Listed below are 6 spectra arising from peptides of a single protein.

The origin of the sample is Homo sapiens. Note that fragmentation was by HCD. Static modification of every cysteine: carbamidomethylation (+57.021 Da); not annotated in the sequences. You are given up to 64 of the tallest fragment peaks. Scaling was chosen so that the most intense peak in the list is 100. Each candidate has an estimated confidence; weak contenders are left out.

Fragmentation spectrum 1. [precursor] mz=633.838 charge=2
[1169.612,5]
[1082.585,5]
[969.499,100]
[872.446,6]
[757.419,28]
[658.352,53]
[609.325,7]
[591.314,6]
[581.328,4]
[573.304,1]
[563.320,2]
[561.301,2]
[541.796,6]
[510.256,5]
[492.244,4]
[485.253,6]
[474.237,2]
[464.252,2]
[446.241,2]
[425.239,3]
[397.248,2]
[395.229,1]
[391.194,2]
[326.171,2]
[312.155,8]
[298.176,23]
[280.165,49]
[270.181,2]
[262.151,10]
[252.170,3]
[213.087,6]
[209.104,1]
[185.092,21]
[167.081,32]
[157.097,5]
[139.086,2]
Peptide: PSLPDVPGIESR (99%)
Identified fragments: 262.151 -> y2, 391.194 -> y3, 561.301 -> y5, 658.352 -> y6, 757.419 -> y7, 872.446 -> y8, 969.499 -> y9, 485.253 -> y9(2+), 1082.585 -> y10, 541.796 -> y10(2+), 1169.612 -> y11, 185.092 -> b2, 298.176 -> b3, 395.229 -> b4, 510.256 -> b5, 609.325 -> b6, 167.081 -> b2-H2O, 280.165 -> b3-H2O, 492.244 -> b5-H2O, 591.314 -> b6-H2O, 157.097 -> a2, 270.181 -> a3, 581.328 -> a6, 213.087 -> internal PD, 312.155 -> internal PDV, 326.171 -> internal LPD, 425.239 -> internal LPDV

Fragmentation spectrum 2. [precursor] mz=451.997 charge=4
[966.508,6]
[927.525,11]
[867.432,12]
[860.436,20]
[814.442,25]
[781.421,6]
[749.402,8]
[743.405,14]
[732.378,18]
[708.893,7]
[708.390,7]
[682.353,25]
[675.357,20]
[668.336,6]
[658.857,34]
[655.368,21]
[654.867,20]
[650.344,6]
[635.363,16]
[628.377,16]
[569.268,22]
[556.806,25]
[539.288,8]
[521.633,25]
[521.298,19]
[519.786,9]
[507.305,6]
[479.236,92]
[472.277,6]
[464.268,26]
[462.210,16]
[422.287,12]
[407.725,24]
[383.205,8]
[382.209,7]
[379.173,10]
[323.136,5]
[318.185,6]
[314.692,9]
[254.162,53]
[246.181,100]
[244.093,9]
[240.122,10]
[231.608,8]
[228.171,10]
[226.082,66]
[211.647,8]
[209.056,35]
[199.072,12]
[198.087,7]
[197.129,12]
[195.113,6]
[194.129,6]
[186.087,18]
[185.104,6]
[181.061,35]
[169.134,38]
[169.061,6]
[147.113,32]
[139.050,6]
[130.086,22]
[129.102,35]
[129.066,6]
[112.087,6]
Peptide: ENPRPVGQLADRPEVK (99%)
Identified fragments: 147.113 -> y1, 246.181 -> y2, 472.277 -> y4, 628.377 -> y5, 314.692 -> y5(2+), 743.405 -> y6, 814.442 -> y7, 407.725 -> y7(2+), 927.525 -> y8, 464.268 -> y8(2+), 556.806 -> y10(2+), 654.867 -> y12(2+), 521.298 -> y14(3+), 244.093 -> b2, 129.102 -> y1-H2O, 130.086 -> y1-NH3, 228.171 -> y2-H2O, 519.786 -> y9-NH3(2+), 226.082 -> b2-H2O, 323.136 -> b3-H2O, 479.236 -> b4-H2O, 240.122 -> b4-H2O(2+), 675.357 -> b6-H2O, 732.378 -> b7-H2O, 860.436 -> b8-H2O, 169.134 -> internal PV-CO, 186.087 -> internal GQ, 197.129 -> internal PV, 254.162 -> internal PR, 382.209 -> internal PVGQ, 383.205 -> internal RPE, 507.305 -> internal PRPVG, 635.363 -> internal PRPVGQ, 112.087 -> imm. R-NH3, 521.633 -> y14(3+)+i, 655.368 -> y12(2+)+i

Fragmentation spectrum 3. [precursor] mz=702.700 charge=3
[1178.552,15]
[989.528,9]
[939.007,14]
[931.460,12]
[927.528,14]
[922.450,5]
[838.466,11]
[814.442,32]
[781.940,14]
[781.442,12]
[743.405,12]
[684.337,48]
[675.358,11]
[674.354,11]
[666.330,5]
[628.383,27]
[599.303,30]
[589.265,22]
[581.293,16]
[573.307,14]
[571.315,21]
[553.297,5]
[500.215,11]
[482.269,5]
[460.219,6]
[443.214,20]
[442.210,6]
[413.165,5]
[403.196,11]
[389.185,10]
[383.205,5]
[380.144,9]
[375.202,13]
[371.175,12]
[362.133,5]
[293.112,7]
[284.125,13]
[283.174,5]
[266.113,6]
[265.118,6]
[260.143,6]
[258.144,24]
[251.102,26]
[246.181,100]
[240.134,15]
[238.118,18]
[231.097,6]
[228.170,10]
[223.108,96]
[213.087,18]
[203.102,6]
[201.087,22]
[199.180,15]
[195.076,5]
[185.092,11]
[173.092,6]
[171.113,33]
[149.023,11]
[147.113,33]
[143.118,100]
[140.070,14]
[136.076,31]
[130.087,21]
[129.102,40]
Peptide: ETAENPRPVGQLADRPEVK (99%)
Identified fragments: 147.113 -> y1, 246.181 -> y2, 628.383 -> y5, 743.405 -> y6, 814.442 -> y7, 927.528 -> y8, 781.442 -> y14(2+), 838.466 -> y15(2+), 231.097 -> b2, 129.102 -> y1-H2O, 130.087 -> y1-NH3, 228.170 -> y2-H2O, 213.087 -> b2-H2O, 284.125 -> b3-H2O, 413.165 -> b4-H2O, 922.450 -> b17-NH3(2+), 203.102 -> a2, 383.205 -> internal RPE, 482.269 -> internal RPEV, 781.940 -> y14(2+)+i

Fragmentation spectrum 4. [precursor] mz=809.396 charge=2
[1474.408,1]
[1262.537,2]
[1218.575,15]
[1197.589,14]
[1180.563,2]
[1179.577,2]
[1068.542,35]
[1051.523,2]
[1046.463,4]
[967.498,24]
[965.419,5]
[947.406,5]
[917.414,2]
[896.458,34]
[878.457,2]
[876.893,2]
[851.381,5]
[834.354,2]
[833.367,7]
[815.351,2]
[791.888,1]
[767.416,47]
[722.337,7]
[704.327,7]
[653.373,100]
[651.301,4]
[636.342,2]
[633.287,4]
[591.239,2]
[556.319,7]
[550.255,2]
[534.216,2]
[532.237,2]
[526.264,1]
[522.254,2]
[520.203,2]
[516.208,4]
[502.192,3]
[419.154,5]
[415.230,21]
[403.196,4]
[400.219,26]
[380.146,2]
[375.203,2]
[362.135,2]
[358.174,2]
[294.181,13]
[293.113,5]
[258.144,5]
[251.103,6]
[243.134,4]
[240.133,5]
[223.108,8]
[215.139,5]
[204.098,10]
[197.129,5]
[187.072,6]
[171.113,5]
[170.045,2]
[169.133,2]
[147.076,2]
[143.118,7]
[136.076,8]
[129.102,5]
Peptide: GLSYETAENPRPVGQ (99%)
Identified fragments: 147.076 -> y1, 204.098 -> y2, 400.219 -> y4, 556.319 -> y5, 653.373 -> y6, 767.416 -> y7, 896.458 -> y8, 967.498 -> y9, 1068.542 -> y10, 1197.589 -> y11, 171.113 -> b2, 258.144 -> b3, 550.255 -> b5, 651.301 -> b6, 722.337 -> b7, 851.381 -> b8, 965.419 -> b9, 1218.575 -> b11, 187.072 -> y2-NH3, 636.342 -> y6-NH3, 878.457 -> y8-H2O, 1051.523 -> y10-NH3, 526.264 -> y10-NH3(2+), 1179.577 -> y11-H2O, 1180.563 -> y11-NH3, 240.133 -> b3-H2O, 403.196 -> b4-H2O, 532.237 -> b5-H2O, 633.287 -> b6-H2O, 704.327 -> b7-H2O, 833.367 -> b8-H2O, 947.406 -> b9-H2O, 143.118 -> a2, 522.254 -> a5, 169.133 -> internal PV-CO, 197.129 -> internal PV, 223.108 -> internal SY-CO, 251.103 -> internal SY, 293.113 -> internal YE, 362.135 -> internal SYE-H2O, 380.146 -> internal SYE, 136.076 -> imm. Y

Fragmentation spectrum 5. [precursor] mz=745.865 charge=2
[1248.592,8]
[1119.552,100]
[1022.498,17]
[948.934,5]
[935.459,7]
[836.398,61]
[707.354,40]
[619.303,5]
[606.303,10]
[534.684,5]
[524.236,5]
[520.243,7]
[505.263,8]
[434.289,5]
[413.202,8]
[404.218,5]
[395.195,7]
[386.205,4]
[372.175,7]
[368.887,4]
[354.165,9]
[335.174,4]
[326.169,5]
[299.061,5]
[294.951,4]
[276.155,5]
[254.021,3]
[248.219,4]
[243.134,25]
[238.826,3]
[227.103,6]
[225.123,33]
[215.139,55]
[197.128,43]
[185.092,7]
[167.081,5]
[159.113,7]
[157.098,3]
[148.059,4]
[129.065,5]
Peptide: EIEPSVETTTQEK (99%)
Identified fragments: 276.155 -> y2, 404.218 -> y3, 505.263 -> y4, 606.303 -> y5, 707.354 -> y6, 836.398 -> y7, 935.459 -> y8, 1022.498 -> y9, 1119.552 -> y10, 1248.592 -> y11, 243.134 -> b2, 372.175 -> b3, 386.205 -> y3-H2O, 225.123 -> b2-H2O, 354.165 -> b3-H2O, 215.139 -> a2, 157.098 -> internal PS-CO, 167.081 -> internal PS-H2O, 185.092 -> internal PS, 227.103 -> internal EP, 413.202 -> internal EPSV

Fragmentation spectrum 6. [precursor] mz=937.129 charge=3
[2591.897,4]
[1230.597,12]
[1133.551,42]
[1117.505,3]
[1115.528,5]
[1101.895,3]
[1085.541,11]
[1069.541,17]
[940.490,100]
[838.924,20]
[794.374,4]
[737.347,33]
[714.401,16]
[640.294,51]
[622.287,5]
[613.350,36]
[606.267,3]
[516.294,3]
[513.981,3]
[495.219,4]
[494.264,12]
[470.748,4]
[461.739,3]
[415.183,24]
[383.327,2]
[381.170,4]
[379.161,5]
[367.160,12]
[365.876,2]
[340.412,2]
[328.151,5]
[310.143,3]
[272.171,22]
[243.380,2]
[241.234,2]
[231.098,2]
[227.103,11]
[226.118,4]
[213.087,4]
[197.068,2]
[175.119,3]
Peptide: PSTEPQPGPELPPGDGALEPETPMLPR (99%)
Identified fragments: 175.119 -> y1, 272.171 -> y2, 516.294 -> y4, 613.350 -> y5, 714.401 -> y6, 940.490 -> y8, 470.748 -> y8(2+), 1069.541 -> y9, 838.924 -> y16(2+), 1085.541 -> y21(2+), 415.183 -> b4, 640.294 -> b6, 737.347 -> b7, 794.374 -> b8, 1133.551 -> b11, 1230.597 -> b12, 461.739 -> y8-H2O(2+), 622.287 -> b6-H2O, 1115.528 -> b11-H2O, 213.087 -> internal TE-H2O, 226.118 -> internal PQ, 227.103 -> internal EP, 231.098 -> internal TE, 310.143 -> internal TEP-H2O, 328.151 -> internal TEP, 367.160 -> internal PPGD, 494.264 -> internal PGPEL, 495.219 -> internal PPGDGA

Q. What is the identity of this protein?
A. Reticulon-1 (RTN1, Q16799).

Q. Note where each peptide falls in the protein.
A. PSLPDVPGIESR (148-159), EIEPSVETTTQEK (287-299), GLSYETAENPRPVGQ (365-379), ETAENPRPVGQLADRPEVK (369-387), ENPRPVGQLADRPEVK (372-387), PSTEPQPGPELPPGDGALEPETPMLPR (526-552).

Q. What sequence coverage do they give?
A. 10% of the protein: 75 of 776 residues.